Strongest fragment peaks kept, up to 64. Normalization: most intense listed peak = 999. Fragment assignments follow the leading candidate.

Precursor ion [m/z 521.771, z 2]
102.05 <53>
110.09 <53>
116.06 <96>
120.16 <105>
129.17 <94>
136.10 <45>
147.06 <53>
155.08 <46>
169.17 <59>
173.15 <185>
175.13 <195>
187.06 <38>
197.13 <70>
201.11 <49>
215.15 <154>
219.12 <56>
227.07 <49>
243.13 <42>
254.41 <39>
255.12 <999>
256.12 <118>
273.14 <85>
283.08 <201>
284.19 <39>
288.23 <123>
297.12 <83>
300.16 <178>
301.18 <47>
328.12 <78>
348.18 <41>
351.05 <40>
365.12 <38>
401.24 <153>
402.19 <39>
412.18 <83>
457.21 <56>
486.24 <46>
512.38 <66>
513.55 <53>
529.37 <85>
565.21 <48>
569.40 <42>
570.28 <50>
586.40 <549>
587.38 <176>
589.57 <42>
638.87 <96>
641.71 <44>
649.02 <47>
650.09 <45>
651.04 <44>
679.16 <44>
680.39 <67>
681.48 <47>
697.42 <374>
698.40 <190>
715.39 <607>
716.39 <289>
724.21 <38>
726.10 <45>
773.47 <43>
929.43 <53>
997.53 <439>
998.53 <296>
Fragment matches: 175.13 (y1 +R); 288.23 (y2 +L); 401.24 (y3 +L); 529.37 (y4 +Q); 586.40 (y5 +G); 715.39 (y6 +E); 328.12 (b2 +C[+125.0477]V); 457.21 (b3 +E); 512.38 (y4-17); 569.40 (y5-17); 697.42 (y6-18); 201.11 (a1); 300.16 (a2); 486.24 (a4); 402.19 (y3 13C); 587.38 (y5 13C); 716.39 (y6 13C)
Best candidate: C[+125.0477]VEGQLLR
Probability: 99%
Mods: N-ethylmaleimide on C1
Molecular formula: C44H75N13O14S
Monoisotopic mass: 1041.5277 Da
Explained intensity: 40%
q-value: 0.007
Residues the ladder does not order: C1-V2

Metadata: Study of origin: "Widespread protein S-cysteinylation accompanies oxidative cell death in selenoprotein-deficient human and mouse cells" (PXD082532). Species in the dataset: Homo sapiens and Mus musculus. The sample: extract: in-gel tryptic digest. For digestion, trypsin was used. The spectra come from Orbitrap Fusion Lumos, and fragmentation was by HCD. Expect fragment mass errors of up to 0.5 m/z.